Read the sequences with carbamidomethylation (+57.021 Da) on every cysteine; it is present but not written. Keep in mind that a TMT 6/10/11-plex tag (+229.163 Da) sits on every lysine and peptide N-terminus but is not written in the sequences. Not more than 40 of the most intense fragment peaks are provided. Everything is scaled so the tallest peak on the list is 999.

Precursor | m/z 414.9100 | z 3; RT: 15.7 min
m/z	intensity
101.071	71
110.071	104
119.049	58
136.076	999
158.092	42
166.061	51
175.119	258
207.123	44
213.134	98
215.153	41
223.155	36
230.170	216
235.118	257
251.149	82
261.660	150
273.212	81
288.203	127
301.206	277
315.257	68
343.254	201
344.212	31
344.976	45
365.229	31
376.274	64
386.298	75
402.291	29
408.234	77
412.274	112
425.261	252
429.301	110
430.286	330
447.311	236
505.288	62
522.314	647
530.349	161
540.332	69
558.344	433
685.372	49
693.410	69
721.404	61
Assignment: LSQYPHLR
Estimated probability: 99%
Modified residues: only the fixed ones
Chemical formula: C54[13C]4H92N15[15N]O14
Calculated monoisotopic mass: 1241.7083 Da
Precursor mass error: -0.1 ppm
Bond coverage: 7 of 7
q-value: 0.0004
From protein: Dynamin-1 (DNM1, A0A8V1ACG4)
Position in protein: 446-453
Taxon: Gallus gallus
Stretches of unproven order: none
Fragment annotation:
- 136.076: immonium Y
- 522.314: y4
- 558.344: b3
- 430.286: b2
- 175.119: y1
- 235.118: internal PH
- 425.261: y3
- 230.170: whole tag
- 343.254: b1
- 530.349: a3
- 261.660: y4++
- 288.203: y2
- 412.274: b2-H2O
- 110.071: immonium H
- 213.134: y3++
- 251.149: internal HL
- 408.234: y3-NH3
- 101.071: immonium Q
- 693.410: a4
- 540.332: b3-H2O
- 315.257: a1
- 505.288: y4-NH3
- 721.404: b4
- 685.372: y5
- 207.123: internal PH-CO
- 158.092: y1-NH3
- 223.155: internal HL-CO
- 402.291: a2

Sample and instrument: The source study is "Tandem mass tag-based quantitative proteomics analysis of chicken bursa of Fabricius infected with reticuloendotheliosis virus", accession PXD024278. Organism(s): Gallus gallus. Conditions of this sample: strain: specific-pathogen-free chicken; material: bursa of Fabricius; fraction: 5. The digesting enzyme was trypsin. Note that the data were acquired on Q Exactive Plus with HCD fragmentation.